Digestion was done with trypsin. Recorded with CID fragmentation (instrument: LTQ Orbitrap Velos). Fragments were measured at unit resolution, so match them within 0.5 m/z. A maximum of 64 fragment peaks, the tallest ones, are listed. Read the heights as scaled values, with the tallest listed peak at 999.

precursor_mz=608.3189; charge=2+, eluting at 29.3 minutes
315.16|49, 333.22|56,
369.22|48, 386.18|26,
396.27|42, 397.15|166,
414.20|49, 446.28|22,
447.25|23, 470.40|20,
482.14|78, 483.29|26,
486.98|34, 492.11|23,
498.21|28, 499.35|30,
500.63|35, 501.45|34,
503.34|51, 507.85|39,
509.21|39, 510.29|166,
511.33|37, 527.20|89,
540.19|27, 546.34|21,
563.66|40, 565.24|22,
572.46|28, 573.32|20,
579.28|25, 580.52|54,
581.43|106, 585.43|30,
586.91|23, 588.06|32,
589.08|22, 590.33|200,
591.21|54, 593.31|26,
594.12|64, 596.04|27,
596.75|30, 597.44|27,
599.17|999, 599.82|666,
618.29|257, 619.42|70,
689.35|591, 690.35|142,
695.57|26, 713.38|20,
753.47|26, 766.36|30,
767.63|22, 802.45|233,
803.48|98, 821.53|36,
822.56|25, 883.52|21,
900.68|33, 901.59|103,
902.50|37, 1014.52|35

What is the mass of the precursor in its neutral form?
It is 1214.623 Da, since (m/z − 1.00728) × 2 gives that value.

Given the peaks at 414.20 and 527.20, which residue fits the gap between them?
Gap 113.00: leucine or isoleucine (L/I), residue mass 113.08.

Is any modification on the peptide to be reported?
No.

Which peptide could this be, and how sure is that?
QGEVIADGIGTR (0.99)

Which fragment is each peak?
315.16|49 unknown, 333.22|56 y3,
369.22|48 unknown, 386.18|26 a4,
396.27|42 b4-H2O, 397.15|166 b4-NH3,
414.20|49 b4, 446.28|22 y4,
447.25|23 unknown, 470.40|20 unknown,
482.14|78 unknown, 483.29|26 unknown,
486.98|34 unknown, 492.11|23 unknown,
498.21|28 unknown, 499.35|30 a5,
500.63|35 unknown, 501.45|34 unknown,
503.34|51 y5, 507.85|39 unknown,
509.21|39 b5-H2O, 510.29|166 b5-NH3,
511.33|37 b5-NH3 isotope, 527.20|89 b5,
540.19|27 unknown, 546.34|21 unknown,
563.66|40 unknown, 565.24|22 unknown,
572.46|28 unknown, 573.32|20 unknown,
579.28|25 unknown, 580.52|54 unknown,
581.43|106 b6-NH3, 585.43|30 unknown,
586.91|23 unknown, 588.06|32 unknown,
589.08|22 unknown, 590.33|200 unknown,
591.21|54 unknown, 593.31|26 unknown,
594.12|64 unknown, 596.04|27 unknown,
596.75|30 unknown, 597.44|27 unknown,
599.17|999 precursor-H2O++, 599.82|666 unknown,
618.29|257 y6, 619.42|70 y6 isotope,
689.35|591 y7, 690.35|142 y7 isotope,
695.57|26 unknown, 713.38|20 b7,
753.47|26 unknown, 766.36|30 unknown,
767.63|22 unknown, 802.45|233 y8,
803.48|98 y8 isotope, 821.53|36 unknown,
822.56|25 unknown, 883.52|21 unknown,
900.68|33 unknown, 901.59|103 y9,
902.50|37 y9 isotope, 1014.52|35 unknown